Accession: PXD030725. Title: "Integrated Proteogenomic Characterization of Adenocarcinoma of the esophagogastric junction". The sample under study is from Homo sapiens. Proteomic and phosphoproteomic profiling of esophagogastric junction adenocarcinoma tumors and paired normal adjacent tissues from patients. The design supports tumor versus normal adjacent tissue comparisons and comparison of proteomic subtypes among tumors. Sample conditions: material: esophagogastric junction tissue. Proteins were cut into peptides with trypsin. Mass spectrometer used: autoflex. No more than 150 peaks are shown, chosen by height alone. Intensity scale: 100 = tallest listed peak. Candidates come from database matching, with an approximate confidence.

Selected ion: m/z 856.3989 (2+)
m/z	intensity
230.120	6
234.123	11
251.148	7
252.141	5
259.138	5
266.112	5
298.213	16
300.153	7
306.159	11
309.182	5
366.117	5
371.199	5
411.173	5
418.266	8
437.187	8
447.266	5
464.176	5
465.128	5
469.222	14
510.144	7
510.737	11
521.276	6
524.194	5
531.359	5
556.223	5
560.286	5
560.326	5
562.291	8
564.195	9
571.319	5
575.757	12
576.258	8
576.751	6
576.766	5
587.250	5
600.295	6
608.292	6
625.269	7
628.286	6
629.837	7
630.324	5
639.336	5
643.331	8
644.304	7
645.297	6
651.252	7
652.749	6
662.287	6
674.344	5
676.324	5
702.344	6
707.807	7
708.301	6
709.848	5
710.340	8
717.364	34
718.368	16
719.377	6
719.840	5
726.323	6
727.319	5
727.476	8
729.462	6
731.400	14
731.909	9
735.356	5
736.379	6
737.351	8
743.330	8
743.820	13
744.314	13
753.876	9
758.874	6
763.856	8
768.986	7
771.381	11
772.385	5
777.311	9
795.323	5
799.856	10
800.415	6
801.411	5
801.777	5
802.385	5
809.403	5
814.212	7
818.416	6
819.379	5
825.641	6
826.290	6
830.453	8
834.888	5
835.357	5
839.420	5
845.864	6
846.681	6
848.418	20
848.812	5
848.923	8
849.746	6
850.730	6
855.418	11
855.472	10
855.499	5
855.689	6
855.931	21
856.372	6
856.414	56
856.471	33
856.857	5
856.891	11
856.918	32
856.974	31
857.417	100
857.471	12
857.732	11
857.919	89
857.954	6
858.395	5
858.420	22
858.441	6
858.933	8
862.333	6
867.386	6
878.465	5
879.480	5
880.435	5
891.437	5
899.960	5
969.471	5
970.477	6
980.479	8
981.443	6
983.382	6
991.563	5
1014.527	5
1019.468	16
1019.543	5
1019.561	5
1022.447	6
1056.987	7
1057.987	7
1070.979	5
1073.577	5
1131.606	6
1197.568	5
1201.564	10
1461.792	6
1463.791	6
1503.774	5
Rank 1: ILALC(triox)MGNHELYMR, probability 85%; or another sequence or form, probability 15%
Chemical formula: C72H118N20O22S3; Monoisotopic mass: 1710.7892 Da; Matched intensity: 10%; Cleavages seen: 9 of 13; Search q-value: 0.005; Precursor neutral mass: 1710.783 Da
Fragment assignments: {"848.418": "y6", "298.213": "b3", "1019.468": "y8", "469.222": "y3", "575.757": "y9^2+", "306.159": "y2", "799.856": "y13^2+", "743.330": "y12^2+", "576.258": "y9^2+ iso1", "562.291": "b5", "651.252": "y10^2+", "707.807": "y11^2+"}